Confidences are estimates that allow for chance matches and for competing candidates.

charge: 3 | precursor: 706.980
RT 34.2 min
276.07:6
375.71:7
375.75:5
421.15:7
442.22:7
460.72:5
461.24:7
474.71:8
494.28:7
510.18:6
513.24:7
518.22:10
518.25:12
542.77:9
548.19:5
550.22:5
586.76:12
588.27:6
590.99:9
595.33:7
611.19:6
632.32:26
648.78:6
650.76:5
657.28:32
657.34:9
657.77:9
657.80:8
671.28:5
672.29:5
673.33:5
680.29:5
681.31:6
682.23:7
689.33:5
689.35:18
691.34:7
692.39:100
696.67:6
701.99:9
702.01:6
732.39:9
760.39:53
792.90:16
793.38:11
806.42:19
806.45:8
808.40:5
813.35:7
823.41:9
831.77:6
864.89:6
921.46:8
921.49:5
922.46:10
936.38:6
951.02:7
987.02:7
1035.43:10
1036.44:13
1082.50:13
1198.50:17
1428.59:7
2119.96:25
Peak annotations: y6 (692.39), b8 (760.39), b12++ (657.28), b6 (632.32), y8 (806.42), b7 (689.35), b11 (1198.50), b10++ (518.22), b10 (1035.43), y10++ (542.77), y7-NH3 (732.39), y9 (921.46), y9++ (461.24), y4 (494.28), b16++ (813.35), y5 (595.33), y12-H2O++ (671.28), y12++ (680.29)
Assignment: VRDGGFGAC(cam)DYDGGPTFATR 0.90
PTMs: carbamidomethylation on C9 | Elemental formula: C90H131N27O31S | Explained intensity: 49% | Bond coverage: 9 of 19 | Measured neutral mass: 2117.918 Da | Residues whose order the peaks leave open: V1-F6, C9-D10, F17-R20

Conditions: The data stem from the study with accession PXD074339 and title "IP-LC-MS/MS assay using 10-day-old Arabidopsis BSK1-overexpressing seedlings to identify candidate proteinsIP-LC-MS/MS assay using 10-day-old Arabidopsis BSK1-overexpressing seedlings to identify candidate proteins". The specimen is from Arabidopsis thaliana. Enzyme: trypsin. Instrument and fragmentation method: timsTOF Pro, CID.